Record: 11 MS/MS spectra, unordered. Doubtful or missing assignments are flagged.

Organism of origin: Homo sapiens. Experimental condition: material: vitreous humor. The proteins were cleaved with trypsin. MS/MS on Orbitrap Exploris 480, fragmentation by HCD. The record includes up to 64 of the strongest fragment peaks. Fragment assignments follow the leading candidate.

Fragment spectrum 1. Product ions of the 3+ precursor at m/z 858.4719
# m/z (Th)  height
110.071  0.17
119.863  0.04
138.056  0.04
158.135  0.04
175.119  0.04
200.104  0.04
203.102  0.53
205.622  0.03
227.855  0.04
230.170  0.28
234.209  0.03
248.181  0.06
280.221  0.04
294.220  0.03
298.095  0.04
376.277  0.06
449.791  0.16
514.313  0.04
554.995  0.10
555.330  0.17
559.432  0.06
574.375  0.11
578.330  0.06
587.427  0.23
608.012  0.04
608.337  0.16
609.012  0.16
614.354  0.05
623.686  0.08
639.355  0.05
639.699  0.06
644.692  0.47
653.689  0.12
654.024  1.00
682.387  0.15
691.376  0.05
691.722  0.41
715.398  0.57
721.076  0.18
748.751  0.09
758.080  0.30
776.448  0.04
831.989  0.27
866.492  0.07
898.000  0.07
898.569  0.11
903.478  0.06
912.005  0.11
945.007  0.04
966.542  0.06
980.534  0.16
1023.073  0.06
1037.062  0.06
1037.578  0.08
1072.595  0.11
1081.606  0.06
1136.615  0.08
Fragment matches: {"H immonium": 110.071, "y2+": 203.102, "cleaved tag": 230.170, "b1++": 294.220, "b4++": 449.791, "b5++": 514.313, "a1+": 559.432, "b1+": 587.427, "y6+": 614.354, "b8++": 831.989, "b4+": 898.569, "b9-NH3++": 903.478, "b9++": 912.005, "b10++": 980.534, "b11++": 1037.062, "b12++": 1072.595, "b13++": 1136.615}
Candidates:
  (+229.16)-K(+229.16)PVDEYK(+229.16)DC(+57.02)HLAQVPS 0.99
Mods: a TMT 6/10/11-plex tag on the N-terminus, a TMT 6/10/11-plex tag on K1, a TMT 6/10/11-plex tag on K7 and carbamidomethylation on C9
Observed mass: 2572.394 Da
Termini: one end was not made by the enzyme

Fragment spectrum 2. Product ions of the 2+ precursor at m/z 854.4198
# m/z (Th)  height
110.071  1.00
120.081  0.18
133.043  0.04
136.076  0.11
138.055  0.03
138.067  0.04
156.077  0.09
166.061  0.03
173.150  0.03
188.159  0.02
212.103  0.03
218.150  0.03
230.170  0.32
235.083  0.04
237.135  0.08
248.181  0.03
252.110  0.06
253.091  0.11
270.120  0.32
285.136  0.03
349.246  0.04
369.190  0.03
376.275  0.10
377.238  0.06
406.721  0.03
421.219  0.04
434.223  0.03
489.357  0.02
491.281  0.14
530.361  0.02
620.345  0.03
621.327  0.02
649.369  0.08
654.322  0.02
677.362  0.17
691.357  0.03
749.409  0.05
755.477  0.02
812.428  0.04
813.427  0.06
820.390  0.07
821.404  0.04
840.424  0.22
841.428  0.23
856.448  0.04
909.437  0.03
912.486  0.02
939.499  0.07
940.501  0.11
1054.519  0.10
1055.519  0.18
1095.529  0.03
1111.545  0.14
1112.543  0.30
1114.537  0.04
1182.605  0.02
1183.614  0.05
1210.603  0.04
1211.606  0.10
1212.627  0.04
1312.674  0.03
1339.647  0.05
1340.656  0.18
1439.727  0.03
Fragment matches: {"H immonium": 110.071, "F immonium": 120.081, "Y immonium": 136.076, "cleaved tag": 230.170, "internal VH": 237.135, "y2-H2O+": 252.110, "y2-NH3+": 253.091, "y2+": 270.120, "a1+": 349.246, "y3+": 369.190, "b1+": 377.238, "b2+": 491.281, "a3+": 649.369, "y6+": 654.322, "b3+": 677.362, "a4+": 812.428, "b4+": 840.424, "b4+ isotope": 841.428, "b5+": 939.499, "b6+": 1054.519, "b7+": 1111.545, "b8+": 1210.603, "b9+": 1339.647}
Candidates:
  (+229.16)-FNWYVDGVEVHN 0.99
Mods: a TMT 6/10/11-plex tag on the N-terminus
Observed mass: 1706.825 Da
Termini: one end was not made by the enzyme

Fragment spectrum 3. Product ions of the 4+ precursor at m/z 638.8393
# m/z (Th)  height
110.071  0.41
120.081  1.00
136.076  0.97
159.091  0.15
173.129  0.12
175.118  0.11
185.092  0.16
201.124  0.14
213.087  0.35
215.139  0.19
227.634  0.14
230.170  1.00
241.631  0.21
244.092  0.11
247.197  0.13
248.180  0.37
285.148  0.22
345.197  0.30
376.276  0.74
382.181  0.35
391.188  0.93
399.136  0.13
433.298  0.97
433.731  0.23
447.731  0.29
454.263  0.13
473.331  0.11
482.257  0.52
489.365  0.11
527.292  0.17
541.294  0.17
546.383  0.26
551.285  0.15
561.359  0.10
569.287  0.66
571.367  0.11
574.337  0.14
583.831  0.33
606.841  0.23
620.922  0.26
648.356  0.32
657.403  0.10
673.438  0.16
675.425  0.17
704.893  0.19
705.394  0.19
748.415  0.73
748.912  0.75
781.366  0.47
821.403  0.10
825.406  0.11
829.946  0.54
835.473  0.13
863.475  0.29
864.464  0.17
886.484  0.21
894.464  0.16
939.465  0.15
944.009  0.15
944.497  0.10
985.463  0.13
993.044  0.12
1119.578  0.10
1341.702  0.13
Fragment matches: {"H immonium": 110.071, "Y immonium": 136.076, "internal SL-CO": 173.129, "internal SP": 185.092, "internal SL": 201.124, "internal PD": 213.087, "cleaved tag": 230.170, "b2++": 241.631, "b3++": 285.148, "b1+": 345.197, "y1+": 376.276, "b5-H2O++": 382.181, "b5++": 391.188, "y2+": 433.298, "b6++": 447.731, "a2+": 454.263, "b2+": 482.257, "y8++": 527.292, "a3+": 541.294, "y3+": 546.383, "b3-H2O+": 551.285, "b3+": 569.287, "y9++": 583.831, "y10++": 648.356, "y4-H2O+": 657.403, "y4+": 675.425, "y11++": 704.893, "y11++ isotope": 705.394, "y12++": 748.415, "y12++ isotope": 748.912, "b5+": 781.366, "y13++": 829.946, "y14++": 886.484, "b6+": 894.464, "b15++": 939.465, "y15++": 944.009}
Candidates:
  (+229.16)-DHSPDLYSLELAGLDEIGK(+229.16) + a sodium ion in place of a proton (+21.982 Da) (site open) 0.90
Observed mass: 2551.328 Da

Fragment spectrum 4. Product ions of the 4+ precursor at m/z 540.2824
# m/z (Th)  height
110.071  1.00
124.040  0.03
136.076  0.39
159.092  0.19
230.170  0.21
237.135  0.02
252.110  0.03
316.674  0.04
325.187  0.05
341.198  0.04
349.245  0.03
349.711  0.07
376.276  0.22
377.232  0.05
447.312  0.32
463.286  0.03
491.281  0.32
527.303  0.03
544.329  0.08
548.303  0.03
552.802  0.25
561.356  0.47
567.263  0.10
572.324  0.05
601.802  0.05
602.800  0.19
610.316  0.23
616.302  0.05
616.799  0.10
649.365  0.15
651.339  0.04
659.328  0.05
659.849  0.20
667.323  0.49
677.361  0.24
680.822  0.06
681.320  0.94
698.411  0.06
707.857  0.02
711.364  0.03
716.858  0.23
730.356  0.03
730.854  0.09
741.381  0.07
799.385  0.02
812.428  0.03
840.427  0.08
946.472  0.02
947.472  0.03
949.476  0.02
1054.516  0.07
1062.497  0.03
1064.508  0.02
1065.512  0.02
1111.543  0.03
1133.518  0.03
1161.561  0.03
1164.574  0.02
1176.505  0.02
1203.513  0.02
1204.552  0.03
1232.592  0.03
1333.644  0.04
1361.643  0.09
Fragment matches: none made
Candidates: no reliable match
Observed mass: 2157.100 Da

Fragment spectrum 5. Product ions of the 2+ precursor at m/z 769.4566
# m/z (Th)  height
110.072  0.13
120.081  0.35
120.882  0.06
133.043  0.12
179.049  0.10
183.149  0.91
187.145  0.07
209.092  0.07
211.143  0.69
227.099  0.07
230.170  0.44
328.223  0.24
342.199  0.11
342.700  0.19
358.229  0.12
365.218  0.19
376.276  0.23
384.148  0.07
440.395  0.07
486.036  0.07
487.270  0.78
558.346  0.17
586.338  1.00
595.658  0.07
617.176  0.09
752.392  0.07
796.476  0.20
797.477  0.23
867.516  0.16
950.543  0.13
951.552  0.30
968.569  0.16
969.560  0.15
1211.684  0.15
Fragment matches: {"internal PL-CO": 183.149, "internal PL": 211.143, "cleaved tag": 230.170, "y3+": 328.223, "b1+": 358.229, "b2+": 487.270, "a3+": 558.346, "b3+": 586.338, "b5+": 796.476, "b6+": 867.516, "b7-H2O+": 950.543, "b7+": 968.569}
Candidates:
  (+229.16)-QEVPLATLEPLV 0.99
Mods: a TMT 6/10/11-plex tag on the N-terminus
Observed mass: 1536.899 Da
Termini: one end was not made by the enzyme

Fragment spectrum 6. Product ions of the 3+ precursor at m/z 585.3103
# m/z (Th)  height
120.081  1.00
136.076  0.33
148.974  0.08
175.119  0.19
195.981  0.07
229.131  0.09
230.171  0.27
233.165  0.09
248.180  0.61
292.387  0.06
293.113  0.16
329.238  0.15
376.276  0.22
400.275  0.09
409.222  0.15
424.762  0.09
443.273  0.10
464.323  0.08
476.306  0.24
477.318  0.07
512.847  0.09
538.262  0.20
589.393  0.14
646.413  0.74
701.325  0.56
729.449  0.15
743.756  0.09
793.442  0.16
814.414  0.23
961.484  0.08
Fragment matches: {"F immonium": 120.081, "Y immonium": 136.076, "y1+": 175.119, "y2-NH3+": 229.131, "cleaved tag": 230.171, "internal YE": 293.113, "b1+": 329.238, "y3+": 409.222, "b2+": 476.306, "y4+": 538.262, "b3+": 589.393, "b4+": 646.413, "y5+": 701.325, "b5-CH4SO+": 729.449, "b5+": 793.442, "y6+": 814.414, "y7+": 961.484}
Candidates:
  (+229.16)-VFLGM(+15.99)FLYEYAR 0.99
Mods: a TMT 6/10/11-plex tag on the N-terminus and oxidation on M5
Observed mass: 1752.909 Da
Termini: one end was not made by the enzyme

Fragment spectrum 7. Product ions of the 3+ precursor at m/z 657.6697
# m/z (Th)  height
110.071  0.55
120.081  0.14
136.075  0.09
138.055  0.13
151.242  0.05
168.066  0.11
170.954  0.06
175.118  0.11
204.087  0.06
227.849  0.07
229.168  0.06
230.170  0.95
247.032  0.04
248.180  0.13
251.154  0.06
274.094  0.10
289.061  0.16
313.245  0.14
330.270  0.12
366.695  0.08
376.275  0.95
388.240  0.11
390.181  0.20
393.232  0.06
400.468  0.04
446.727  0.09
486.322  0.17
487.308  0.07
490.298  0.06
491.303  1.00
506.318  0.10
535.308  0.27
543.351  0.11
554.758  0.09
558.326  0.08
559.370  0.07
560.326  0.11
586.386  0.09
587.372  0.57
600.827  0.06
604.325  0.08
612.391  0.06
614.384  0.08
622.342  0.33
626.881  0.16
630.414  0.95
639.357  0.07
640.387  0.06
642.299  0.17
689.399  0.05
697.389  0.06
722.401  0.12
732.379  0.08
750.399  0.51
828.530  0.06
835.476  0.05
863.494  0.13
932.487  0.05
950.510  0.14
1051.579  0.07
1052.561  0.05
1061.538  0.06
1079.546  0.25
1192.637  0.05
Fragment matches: {"H immonium": 110.071, "F immonium": 120.081, "cleaved tag": 230.170, "internal HC(+47.98)": 289.061, "y1+": 376.275, "b2+": 388.240, "y4++": 390.181, "y5++": 446.727, "y2+": 491.303, "b3+": 535.308, "y7++": 554.758, "b4-H2O+": 604.325, "b4+": 622.342, "y3+": 642.299, "a5+": 722.401, "b5-H2O+": 732.379, "b5+": 750.399, "b6+": 863.494, "b7-H2O+": 932.487, "b7+": 950.510, "b8-H2O+": 1061.538, "b8+": 1079.546, "b9+": 1192.637}
Candidates:
  (+229.16)-GTFSQLSELHC(+47.98)DK(+229.16) 0.90
Mods: a TMT 6/10/11-plex tag on the N-terminus, trioxidation on C11 and a TMT 6/10/11-plex tag on K13
Observed mass: 1969.987 Da

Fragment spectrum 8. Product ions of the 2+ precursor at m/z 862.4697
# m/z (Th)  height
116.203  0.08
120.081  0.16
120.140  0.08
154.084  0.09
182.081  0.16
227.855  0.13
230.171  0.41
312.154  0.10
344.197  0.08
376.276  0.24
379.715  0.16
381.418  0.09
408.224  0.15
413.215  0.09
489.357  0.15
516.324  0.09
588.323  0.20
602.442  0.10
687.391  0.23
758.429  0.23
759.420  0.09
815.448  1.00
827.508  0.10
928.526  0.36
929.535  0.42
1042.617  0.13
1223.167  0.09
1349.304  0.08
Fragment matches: {"y1+": 182.081, "cleaved tag": 230.171, "b4+": 588.323, "b5+": 687.391, "b6+": 758.429, "b7+": 815.448, "b8+": 928.526, "b8+ isotope": 929.535}
Candidates:
  (+229.16)-GTEAVAGILSEITAY 0.90
Mods: a TMT 6/10/11-plex tag on the N-terminus
Observed mass: 1722.925 Da
Termini: one end was not made by the enzyme

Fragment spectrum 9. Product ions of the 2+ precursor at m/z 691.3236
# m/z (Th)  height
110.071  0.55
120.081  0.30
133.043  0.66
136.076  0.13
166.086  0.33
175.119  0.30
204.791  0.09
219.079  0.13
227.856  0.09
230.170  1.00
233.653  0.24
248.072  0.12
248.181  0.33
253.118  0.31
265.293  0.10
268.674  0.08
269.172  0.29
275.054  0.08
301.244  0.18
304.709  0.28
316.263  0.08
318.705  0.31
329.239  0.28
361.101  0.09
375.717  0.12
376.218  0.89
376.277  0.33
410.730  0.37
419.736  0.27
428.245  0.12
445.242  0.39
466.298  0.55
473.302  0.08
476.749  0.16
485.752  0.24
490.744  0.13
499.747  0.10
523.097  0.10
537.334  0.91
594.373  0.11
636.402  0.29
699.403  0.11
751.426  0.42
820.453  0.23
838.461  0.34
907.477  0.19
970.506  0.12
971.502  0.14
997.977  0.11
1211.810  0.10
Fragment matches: {"H immonium": 110.071, "F immonium": 120.081, "C(cam) immonium": 133.043, "y1+": 166.086, "internal MS": 219.079, "cleaved tag": 230.170, "internal SC(+57.02)": 248.072, "y2+": 253.118, "a1+": 301.244, "b1+": 329.239, "b5++": 376.218, "b6-H2O++": 410.730, "b6++": 419.736, "b2+": 466.298, "b7-H2O++": 490.744, "b7++": 499.747, "b3+": 537.334, "b4+": 636.402, "b5+": 751.426, "b6-H2O+": 820.453, "b6+": 838.461}
Candidates:
  (+229.16)-VHAVDSC(+57.02)MSF 0.99
Mods: a TMT 6/10/11-plex tag on the N-terminus and carbamidomethylation on C7
Observed mass: 1380.633 Da
Termini: one end was not made by the enzyme

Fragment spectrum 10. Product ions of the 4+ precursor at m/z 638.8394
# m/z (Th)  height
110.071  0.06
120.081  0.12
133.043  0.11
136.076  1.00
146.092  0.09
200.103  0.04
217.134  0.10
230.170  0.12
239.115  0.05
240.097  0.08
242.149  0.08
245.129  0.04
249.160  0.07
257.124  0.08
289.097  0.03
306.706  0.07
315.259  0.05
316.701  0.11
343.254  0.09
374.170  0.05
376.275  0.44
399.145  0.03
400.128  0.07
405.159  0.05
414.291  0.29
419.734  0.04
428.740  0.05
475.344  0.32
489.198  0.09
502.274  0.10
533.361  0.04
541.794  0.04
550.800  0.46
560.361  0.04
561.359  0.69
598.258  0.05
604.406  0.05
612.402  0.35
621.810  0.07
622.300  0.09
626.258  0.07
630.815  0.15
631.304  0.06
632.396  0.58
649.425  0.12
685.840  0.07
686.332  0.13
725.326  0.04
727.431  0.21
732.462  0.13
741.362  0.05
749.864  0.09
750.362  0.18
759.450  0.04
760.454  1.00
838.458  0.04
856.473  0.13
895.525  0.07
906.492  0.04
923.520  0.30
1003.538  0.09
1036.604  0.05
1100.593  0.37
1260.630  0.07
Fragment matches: {"H immonium": 110.071, "F immonium": 120.081, "C(cam) immonium": 133.043, "Y immonium": 136.076, "internal AQ": 200.103, "internal PF-CO": 217.134, "cleaved tag": 230.170, "internal LQ": 242.149, "internal PF": 245.129, "internal QQ": 257.124, "internal QC(+57.02)": 289.097, "y3++": 306.706, "a1+": 315.259, "b1+": 343.254, "internal PFE": 374.170, "y1+": 376.275, "internal C(+57.02)PF": 405.159, "b2+": 414.291, "y5-H2O++": 419.734, "y5++": 428.740, "y2+": 475.344, "internal PFED": 489.198, "y6++": 502.274, "a3+": 533.361, "y7-H2O++": 541.794, "y7++": 550.800, "b3+": 561.359, "a4+": 604.406, "y3+": 612.402, "y8-H2O++": 621.810, "y8-NH3++": 622.300, "internal PFEDH": 626.258, "y8++": 630.815, "b4+": 632.396, "y9-H2O++": 685.840, "y9-NH3++": 686.332, "internal PFEDHV": 725.326, "y4+": 727.431, "a5+": 732.462, "y10-H2O++": 749.864, "y10-NH3++": 750.362, "b5+": 760.454, "y5-H2O+": 838.458, "y5+": 856.473, "a6+": 895.525, "b6-NH3+": 906.492, "b6+": 923.520, "y6+": 1003.538, "b7+": 1036.604, "y7+": 1100.593, "y8+": 1260.630}
Candidates:
  (+229.16)-IAFAQYLQQC(+57.02)PFEDHVK(+229.16) 0.99
Mods: a TMT 6/10/11-plex tag on the N-terminus, carbamidomethylation on C10 and a TMT 6/10/11-plex tag on K17
Observed mass: 2551.328 Da
Termini: one end was not made by the enzyme

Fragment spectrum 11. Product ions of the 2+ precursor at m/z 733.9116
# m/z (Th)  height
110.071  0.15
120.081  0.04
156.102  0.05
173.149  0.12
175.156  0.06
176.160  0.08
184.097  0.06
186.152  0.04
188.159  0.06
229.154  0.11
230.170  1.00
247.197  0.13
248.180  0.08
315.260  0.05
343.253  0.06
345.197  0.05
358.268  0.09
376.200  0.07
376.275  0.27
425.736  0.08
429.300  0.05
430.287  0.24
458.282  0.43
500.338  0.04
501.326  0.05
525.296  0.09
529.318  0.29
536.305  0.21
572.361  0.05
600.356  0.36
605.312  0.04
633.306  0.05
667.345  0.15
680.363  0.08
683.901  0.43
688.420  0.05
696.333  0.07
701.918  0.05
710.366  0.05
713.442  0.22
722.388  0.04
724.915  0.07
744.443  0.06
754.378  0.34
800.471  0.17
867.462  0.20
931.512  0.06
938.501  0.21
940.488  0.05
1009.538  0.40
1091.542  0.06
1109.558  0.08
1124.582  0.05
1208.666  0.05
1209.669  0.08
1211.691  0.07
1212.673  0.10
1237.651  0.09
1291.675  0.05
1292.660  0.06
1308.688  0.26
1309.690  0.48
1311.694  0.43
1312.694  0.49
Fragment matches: {"cleaved tag": 230.170, "y1-H2O+": 358.268, "y1+": 376.275, "a1+": 430.287, "b1+": 458.282, "a2+": 501.326, "b2+": 529.318, "y2+": 536.305, "a3+": 572.361, "b3+": 600.356, "y3+": 667.345, "b4+": 713.442, "y4+": 754.378, "b5+": 800.471, "y5+": 867.462, "b6+": 931.512, "y6+": 938.501, "y7+": 1009.538, "b7+": 1091.542}
Candidates:
  (+229.16)-K(+100.02)AALSMC(+57.02)K(+229.16) 0.90
Mods: a TMT 6/10/11-plex tag on the N-terminus, succinylation on K1, carbamidomethylation on C7 and a TMT 6/10/11-plex tag on K8
Observed mass: 1465.809 Da